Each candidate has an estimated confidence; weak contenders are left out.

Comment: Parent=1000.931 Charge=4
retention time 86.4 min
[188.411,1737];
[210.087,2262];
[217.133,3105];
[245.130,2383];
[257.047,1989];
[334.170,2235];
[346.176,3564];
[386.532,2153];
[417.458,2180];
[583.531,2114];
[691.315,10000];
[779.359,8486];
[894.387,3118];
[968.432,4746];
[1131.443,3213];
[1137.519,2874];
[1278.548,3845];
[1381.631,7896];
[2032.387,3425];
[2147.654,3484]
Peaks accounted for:
217.133	int PF-CO
245.130	int PF
346.176	int PTF
691.315	y12(2+)
779.359	y6
894.387	y7
1131.443	b10
1137.519	y10
1278.548	b11
1381.631	y12
What it could be: {"EATPENDPNYFMNEPTFYTSDGVPFTAADPDYQEK": "possible"}
Neutral mass: 3999.695 Da

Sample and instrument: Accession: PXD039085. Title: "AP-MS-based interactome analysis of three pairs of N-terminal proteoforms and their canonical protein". Organism of origin: Homo sapiens. Sample details: strain: HEK293T; material: cells (anti-FLAG pull-down from lysate); treatment: bait PAIP1-FLAG canonical (full-length). Digestion of the proteins employed trypsin. Note that the data were acquired on Q Exactive HF with HCD fragmentation.